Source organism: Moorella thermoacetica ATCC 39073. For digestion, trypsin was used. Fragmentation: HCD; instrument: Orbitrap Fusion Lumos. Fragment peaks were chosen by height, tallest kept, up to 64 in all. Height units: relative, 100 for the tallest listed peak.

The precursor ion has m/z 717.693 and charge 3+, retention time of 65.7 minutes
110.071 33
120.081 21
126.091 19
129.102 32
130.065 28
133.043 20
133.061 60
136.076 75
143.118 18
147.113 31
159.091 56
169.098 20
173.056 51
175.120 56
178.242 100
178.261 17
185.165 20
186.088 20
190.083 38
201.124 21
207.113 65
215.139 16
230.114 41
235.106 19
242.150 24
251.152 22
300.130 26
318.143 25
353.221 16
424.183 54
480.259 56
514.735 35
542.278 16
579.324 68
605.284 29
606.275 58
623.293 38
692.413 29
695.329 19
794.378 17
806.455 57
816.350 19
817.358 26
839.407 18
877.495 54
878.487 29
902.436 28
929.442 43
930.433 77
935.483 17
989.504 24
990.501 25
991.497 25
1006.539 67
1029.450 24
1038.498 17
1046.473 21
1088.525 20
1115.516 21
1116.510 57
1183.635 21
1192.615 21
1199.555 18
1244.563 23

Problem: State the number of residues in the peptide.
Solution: Its length is 19 residues.

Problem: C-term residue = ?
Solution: Residue: arginine (R).

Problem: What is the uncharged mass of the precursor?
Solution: Multiplying (m/z − 1.00728) by 3 gives a neutral mass of 2150.057 Da.

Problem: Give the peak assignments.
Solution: 110.07 [Imm-H]; 136.08 [Imm-Y]; 175.12 [y1]; 424.18 [internal-PPND]; 480.26 [y4]; 514.74 [b9-H2O++]; 579.32 [y5]; 605.28 [b5-H2O]; 606.28 [b5-NH3]; 623.29 [b5]; 692.41 [y6]; 806.46 [y7]; 877.50 [y8]; 989.50 [y9-NH3]; 990.50 [y9-NH3 M+1]; 991.50 [y9-NH3 M+2]; 1006.54 [y9]; 1029.45 [b9-NH3]; 1046.47 [b9]

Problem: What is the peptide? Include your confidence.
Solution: QPHLM(+15.99)PPNDVEANLVYAAR
Match confidence: very strong
Lower-ranked matches: none found

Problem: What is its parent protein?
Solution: 5-methylthioadenosine/S-adenosylhomocysteine deaminase (mtaD, Q2RJW1), residues 371 to 389; the same sequence is also encoded elsewhere (other genes: 1).